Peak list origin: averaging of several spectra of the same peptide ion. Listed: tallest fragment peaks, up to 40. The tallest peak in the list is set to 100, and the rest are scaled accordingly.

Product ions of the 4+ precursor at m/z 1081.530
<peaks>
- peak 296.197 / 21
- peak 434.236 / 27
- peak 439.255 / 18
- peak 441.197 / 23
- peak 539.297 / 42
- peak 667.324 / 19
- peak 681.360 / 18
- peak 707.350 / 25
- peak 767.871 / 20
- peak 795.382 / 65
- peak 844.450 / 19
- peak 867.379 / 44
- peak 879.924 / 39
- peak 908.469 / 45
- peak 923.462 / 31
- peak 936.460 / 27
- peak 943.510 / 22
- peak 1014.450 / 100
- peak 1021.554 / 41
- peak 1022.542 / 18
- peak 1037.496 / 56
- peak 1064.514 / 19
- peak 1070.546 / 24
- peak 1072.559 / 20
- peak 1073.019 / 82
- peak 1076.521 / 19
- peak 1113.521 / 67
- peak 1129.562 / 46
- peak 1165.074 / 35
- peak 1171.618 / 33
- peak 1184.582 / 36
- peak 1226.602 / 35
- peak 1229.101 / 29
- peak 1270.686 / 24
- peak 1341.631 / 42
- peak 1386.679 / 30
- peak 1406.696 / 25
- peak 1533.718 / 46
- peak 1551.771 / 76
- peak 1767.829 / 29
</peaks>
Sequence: RPLGDMPGVFNPHDPQLSDALAQVTDPIDIVFC[+57.0215]C[+57.0215]LGTTR, 0.99
Calculated monoisotopic mass: 4322.0922 Da
Cleavages seen: 20 of 38
Protein: Putative NAD(P)-binding protein YraR (yraR, P45469)
Location: 36-74
Residues the ladder does not order: R1-D5, M6-F10, P12-D14, P15-Q16, S18-D19, T25-D26, P27-I28, C34-L35, G36-R39
Peak identities: 1014.450: y8; 1073.019: b20^2; 1551.771: y13; 1113.521: y9; 1037.496: b19^2; 1533.718: b14; 1129.562: b21^2; 867.379: y7; 539.297: b5; 1341.631: y11; 879.924: b16^2; 1184.582: b11; 1165.074: b22^2; 1226.602: y10; 1386.679: b26^2; 1767.829: y15; 1229.101: b23^2; 434.236: y4; 936.460: b17^2; 707.350: y6; 1070.546: b10; 441.197: int. DPID; 767.871: y13-17^2; 1064.514: b20-17^2; 439.255: int. PIDI

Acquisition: Organism of origin: Escherichia coli. The fragments were produced by HCD.